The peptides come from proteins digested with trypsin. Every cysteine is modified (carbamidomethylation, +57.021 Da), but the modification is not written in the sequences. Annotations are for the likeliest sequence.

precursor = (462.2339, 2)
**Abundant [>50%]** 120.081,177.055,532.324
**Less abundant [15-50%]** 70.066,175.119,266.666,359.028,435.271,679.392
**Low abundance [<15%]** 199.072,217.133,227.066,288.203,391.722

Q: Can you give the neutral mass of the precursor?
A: The calculation (m/z − 1.00728) × 2 returns 922.453 Da.

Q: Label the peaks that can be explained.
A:
y1 +R 175.119
y2 +L 288.203
y3 +F 435.271
y4 +P 532.324
y4++ 266.666
y5 +F 679.392
b2-H2O 227.066
P immonium 70.066
F immonium 120.081

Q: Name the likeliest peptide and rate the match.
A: EDFPFLR
Reliability: 99%

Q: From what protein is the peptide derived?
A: T-kininogen 2 (P08932), residues 208 to 214; the same sequence is also encoded elsewhere (other genes: 2).

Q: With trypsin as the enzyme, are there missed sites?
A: None present.

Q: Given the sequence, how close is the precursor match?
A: Against the calculated m/z of 462.2347, the error is -1.8 ppm.

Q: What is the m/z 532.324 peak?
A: m/z 532.324: y4, the last 4 residues (PFLR), charge 1+.